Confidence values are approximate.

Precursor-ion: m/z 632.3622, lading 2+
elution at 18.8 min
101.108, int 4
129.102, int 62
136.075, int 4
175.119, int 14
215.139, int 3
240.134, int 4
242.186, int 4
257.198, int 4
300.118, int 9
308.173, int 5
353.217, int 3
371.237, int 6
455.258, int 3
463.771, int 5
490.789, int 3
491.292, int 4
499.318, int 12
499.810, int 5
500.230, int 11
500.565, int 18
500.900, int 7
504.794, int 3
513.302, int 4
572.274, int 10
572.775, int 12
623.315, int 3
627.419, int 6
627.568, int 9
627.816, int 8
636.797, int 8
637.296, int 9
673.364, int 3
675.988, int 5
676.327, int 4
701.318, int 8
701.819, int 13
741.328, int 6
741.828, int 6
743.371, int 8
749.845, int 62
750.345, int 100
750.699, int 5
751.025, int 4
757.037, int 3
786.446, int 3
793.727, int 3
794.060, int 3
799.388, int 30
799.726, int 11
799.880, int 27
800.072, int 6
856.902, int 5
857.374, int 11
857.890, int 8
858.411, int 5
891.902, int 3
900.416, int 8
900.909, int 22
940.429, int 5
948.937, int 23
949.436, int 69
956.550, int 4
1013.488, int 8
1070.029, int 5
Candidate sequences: {"GLHVALSPAATAR": "highly likely"}
Molecular formula: C55H94N18O16 | Backbone bonds with an ion: 4 of 12 | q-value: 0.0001 | Protein: Radical SAM domain protein (Amuc_0792, B2UQ91) | Protein's organism: Akkermansia muciniphila | Order not fixed by the main ion series: G1-H3, V4-A5, S7-A12
Peak annotations: 175.119 (y(1)), 308.173 (b(3)), 956.550 (y(10)), 786.446 (y(8)), 673.364 (y(7))

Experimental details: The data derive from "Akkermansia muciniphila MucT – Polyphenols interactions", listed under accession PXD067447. The material is from Akkermansia muciniphila ATCC BAA-835. The sample: strain: MucT (ATCC BAA-835); material: cells; medium: basal medium; treatment: vehicle control; time: 12 h. Proteolytic enzyme: trypsin. Run on Orbitrap Exploris 480, fragmented with HCD.